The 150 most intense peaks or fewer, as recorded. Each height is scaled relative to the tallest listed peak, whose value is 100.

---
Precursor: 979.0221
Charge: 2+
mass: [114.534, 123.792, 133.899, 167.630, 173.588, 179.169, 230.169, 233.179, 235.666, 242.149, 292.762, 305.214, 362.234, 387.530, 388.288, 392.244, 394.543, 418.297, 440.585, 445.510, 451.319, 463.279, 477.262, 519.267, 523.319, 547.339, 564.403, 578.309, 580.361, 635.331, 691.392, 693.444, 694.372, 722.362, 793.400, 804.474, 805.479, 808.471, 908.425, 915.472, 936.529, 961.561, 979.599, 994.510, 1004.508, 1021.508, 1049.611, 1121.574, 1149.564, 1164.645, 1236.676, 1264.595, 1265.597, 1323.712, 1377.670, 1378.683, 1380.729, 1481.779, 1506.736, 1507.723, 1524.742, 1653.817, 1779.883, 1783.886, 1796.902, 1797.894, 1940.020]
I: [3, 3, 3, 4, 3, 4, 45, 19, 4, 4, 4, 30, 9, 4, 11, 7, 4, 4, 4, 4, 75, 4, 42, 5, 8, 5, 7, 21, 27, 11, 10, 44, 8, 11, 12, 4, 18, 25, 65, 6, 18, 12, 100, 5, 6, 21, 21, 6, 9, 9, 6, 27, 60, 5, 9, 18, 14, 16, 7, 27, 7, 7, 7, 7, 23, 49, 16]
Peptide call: (tmtpro)-GDTGSADIQDLEK(tmtpro), 0.99
Modifications: a TMTpro tag on the N-terminus and a TMTpro tag on K13; Theoretical neutral mass: 1956.0297 Da; Mass error: -0.0 ppm; Bonds covered: 12 of 12; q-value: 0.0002; Protein: Signal recognition particle receptor subunit beta (Srprb, P47758); Measured neutral mass: 1956.030 Da
Labelled peaks:
242.15 → internal IQ
305.21 → cleaved tag
362.23 → b1
451.32 → y1
477.26 → b2
578.31 → b3
580.36 → y2
635.33 → b4
693.44 → y3
722.36 → b5
793.40 → b6
808.47 → y4
908.43 → b7
936.53 → y5
1021.51 → b8
1049.61 → y6
1121.57 → a9
1149.56 → b9
1164.65 → y7
1264.60 → b10
1377.67 → b11

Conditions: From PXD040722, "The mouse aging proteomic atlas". Sample species: Mus musculus. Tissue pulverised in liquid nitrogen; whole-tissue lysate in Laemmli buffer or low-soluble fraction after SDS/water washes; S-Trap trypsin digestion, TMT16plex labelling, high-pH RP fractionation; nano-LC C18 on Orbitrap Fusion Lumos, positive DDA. Recorded for this sample: strain: C57BL/6J; genotype: wild type; mixed in run: ages 6, 15, 24 and 30 months. enzyme=trypsin. The instrument was Orbitrap Fusion Lumos.